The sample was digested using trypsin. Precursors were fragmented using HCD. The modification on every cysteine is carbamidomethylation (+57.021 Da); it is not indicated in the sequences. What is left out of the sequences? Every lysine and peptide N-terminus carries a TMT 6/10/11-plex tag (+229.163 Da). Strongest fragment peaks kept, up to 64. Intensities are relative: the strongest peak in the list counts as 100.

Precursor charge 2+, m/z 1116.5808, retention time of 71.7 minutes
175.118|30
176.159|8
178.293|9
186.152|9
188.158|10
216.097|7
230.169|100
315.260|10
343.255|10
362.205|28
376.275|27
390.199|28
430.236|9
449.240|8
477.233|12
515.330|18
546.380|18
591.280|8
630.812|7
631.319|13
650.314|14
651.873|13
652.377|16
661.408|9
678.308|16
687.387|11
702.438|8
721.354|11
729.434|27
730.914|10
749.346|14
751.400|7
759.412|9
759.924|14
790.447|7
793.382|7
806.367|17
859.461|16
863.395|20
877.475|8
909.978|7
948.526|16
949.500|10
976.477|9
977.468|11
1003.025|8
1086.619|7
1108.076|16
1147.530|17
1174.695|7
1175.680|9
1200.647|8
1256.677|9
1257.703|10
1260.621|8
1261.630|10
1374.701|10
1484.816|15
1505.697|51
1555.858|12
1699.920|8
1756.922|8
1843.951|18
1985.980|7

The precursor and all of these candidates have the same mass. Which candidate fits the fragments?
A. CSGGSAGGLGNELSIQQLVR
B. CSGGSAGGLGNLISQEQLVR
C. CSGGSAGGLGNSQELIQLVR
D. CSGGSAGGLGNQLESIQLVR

Answer: B
In terms of matched b and y ions, the counts are 12 for A, 14 for B, 12 for C and 12 for D.

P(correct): 99%
Peaks accounted for:
175.118  y1
515.330  y4
859.461  y7
1256.677  y11
390.199  b1
477.233  b2
591.280  b4
678.308  b5
749.346  b6
806.367  b7
863.395  b8
976.477  b9
1147.530  b11
1260.621  b12
362.205  a1
449.240  a2
650.314  a5
721.354  a6
1108.076  parent-NH3++
216.097  GSA internal
230.169  intact tag
1261.630  b12 iso1